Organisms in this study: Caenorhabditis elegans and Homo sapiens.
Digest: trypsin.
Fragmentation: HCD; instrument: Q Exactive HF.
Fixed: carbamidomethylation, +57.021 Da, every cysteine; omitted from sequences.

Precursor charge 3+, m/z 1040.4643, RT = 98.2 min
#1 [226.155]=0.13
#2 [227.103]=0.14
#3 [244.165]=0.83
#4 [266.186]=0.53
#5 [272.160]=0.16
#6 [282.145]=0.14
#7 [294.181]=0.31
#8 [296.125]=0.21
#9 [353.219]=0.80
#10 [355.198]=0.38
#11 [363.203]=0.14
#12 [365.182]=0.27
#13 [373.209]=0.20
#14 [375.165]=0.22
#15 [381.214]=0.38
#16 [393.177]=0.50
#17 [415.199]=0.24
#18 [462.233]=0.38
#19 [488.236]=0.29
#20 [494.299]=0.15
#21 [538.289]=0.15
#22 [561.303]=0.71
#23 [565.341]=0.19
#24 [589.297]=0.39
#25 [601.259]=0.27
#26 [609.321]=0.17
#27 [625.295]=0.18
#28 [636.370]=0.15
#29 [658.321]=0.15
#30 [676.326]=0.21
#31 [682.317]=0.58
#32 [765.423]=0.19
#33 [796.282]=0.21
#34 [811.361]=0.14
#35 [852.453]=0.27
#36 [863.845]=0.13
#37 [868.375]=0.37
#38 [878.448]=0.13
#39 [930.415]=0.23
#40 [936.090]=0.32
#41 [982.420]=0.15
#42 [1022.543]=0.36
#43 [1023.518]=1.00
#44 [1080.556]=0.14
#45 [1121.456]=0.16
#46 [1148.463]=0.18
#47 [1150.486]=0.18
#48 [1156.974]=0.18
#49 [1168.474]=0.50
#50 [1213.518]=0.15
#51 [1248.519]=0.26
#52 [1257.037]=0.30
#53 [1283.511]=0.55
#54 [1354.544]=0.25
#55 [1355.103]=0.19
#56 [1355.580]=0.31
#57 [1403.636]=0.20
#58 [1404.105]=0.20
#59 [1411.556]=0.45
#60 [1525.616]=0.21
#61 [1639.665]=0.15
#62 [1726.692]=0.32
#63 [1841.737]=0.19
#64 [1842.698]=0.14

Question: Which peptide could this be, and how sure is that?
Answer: EPSPPVSLAATDLDSNNGADEGNGEGHDEPK
How sure: high, 99%
Not ruled out: n/a

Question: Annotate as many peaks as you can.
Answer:
mz,ion
244.165,y_2
682.317,y_6
1283.511,y_12
393.177,b_4-H2O
1168.474,y_11
1411.556,y_14
589.297,b_6-H2O
355.198,y_3-H2O
381.214,internal-SPPV
868.375,y_8
936.090,y_28+++
1726.692,y_17
294.181,internal-PPV
1257.037,y_25++
488.236,y_4
1248.519,y_25-NH3++
1354.544,y_13
296.125,b_3-H2O
1525.616,y_15
676.326,b_7-H2O
373.209,y_3
1403.636,y_28++
1841.737,y_18
1355.103,y_27++
1150.486,y_11-H2O
625.295,y_5
1156.974,y_23++
1148.463,y_23-NH3++
1121.456,y_22++
272.160,internal-SLA
982.420,y_9
1639.665,y_16
494.299,internal-PPVSL
1213.518,y_24++
227.103,b_2
282.145,internal-PSP
811.361,y_7
863.845,y_17++
226.155,y_2-H2O
878.448,b_9